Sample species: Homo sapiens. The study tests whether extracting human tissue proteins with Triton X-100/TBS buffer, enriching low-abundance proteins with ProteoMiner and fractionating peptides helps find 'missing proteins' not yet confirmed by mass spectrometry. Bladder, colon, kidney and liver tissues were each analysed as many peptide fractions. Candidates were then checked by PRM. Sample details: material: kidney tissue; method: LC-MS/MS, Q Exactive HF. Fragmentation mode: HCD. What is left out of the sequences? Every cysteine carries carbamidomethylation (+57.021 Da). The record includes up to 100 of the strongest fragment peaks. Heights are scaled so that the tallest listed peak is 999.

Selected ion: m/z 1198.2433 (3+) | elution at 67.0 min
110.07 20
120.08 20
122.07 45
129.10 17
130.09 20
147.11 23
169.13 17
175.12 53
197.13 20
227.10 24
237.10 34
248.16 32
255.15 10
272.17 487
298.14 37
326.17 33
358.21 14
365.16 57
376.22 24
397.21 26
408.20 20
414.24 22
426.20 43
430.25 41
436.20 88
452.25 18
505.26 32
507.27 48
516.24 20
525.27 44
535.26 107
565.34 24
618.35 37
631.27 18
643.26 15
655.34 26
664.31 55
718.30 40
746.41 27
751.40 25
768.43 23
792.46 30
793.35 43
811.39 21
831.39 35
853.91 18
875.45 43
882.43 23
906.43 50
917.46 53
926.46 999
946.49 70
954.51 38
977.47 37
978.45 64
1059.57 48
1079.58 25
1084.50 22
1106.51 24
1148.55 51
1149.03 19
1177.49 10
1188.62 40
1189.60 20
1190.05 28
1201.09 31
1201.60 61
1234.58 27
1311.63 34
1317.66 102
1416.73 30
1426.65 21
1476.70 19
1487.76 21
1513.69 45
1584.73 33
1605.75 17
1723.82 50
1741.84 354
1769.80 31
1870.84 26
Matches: {"(ac)-DACRVIRERVPEAQTGQASDYGLFLSDEDPR": "high"}
Elemental formula: C151H238N46O54S; Calculated monoisotopic mass: 3591.7012 Da; Precursor mass error: +1.9 ppm; Explained intensity: 24%; Cleavages seen: 13 of 30; Source protein: Talin-2 (TLN2, Q9Y4G6); Residues: 29-59; Precursor neutral mass: 3591.708 Da
Ion assignments: imm. F 120.08 | y1+ 175.12 | y2-NH3+ 255.15 | y2+ 272.17 | int(PEA) 298.14 | int(VPE) 326.17 | int(VPEA) 397.21 | int(PEAQ) 426.20 | y4+ 516.24 | y5+ 631.27 | y6+ 718.30 | y7+ 831.39 | y8+ 978.45 | y11+ 1311.63 | y12+ 1426.65 | y13+ 1513.69 | y14+ 1584.73 | y16+ 1769.80 | y17+ 1870.84